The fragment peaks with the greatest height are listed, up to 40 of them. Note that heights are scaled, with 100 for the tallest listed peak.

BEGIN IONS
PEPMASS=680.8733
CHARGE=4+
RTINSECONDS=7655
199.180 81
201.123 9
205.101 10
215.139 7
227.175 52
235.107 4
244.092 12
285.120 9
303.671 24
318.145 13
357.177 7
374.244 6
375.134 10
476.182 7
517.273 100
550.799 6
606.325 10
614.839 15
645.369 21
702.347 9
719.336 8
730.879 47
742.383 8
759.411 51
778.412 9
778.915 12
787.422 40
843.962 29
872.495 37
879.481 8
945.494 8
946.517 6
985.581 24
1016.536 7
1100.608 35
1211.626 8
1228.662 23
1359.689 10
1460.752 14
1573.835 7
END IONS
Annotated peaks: 517.273 [y5], 199.180 [a2], 227.175 [b2], 759.411 [y7], 730.879 [y13++], 787.422 [y14++], 872.495 [y8], 1100.608 [y10], 843.962 [y15++], 985.581 [y9], 1228.662 [y11], 645.369 [y6], 614.839 [y11++], 1460.752 [y13], 244.092 [internal QD], 778.915 [y14-NH3++], 606.325 [y11-NH3++], 375.134 [internal MQD], 778.412 [y14-H2O++], 201.123 [internal TV], 879.481 [y16++], 742.383 [y7-NH3], 357.177 [internal QDL], 1016.536 [b10-H2O], 1573.835 [y14], 215.139 [internal LT], 476.182 [internal TMQD], 374.244 [b3], 235.107 [internal FS]
Candidates:
1. LLFSTVSNTAILTMQDLLNKPASSR 0.99
Mods: none
Theoretical neutral mass: 2719.4579 Da
Share of listed intensity explained: 86%
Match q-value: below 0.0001
Protein: 4-alpha-glucanotransferase (malQ, A0AAX1K2T7)
Measured neutral mass: 2719.464 Da
Residues the ladder does not order: S4-T9, T13-M14, P21-R25

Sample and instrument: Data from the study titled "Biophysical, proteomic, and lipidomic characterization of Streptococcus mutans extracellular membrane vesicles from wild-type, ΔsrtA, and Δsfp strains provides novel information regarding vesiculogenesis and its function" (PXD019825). Source species: Streptococcus mutans serotype C. Conditions of this sample: material: cytoplasmic membrane; medium: Terleckyj defined medium; genotype: wild type. The peptides result from digestion with trypsin. Acquired on Q Exactive HF.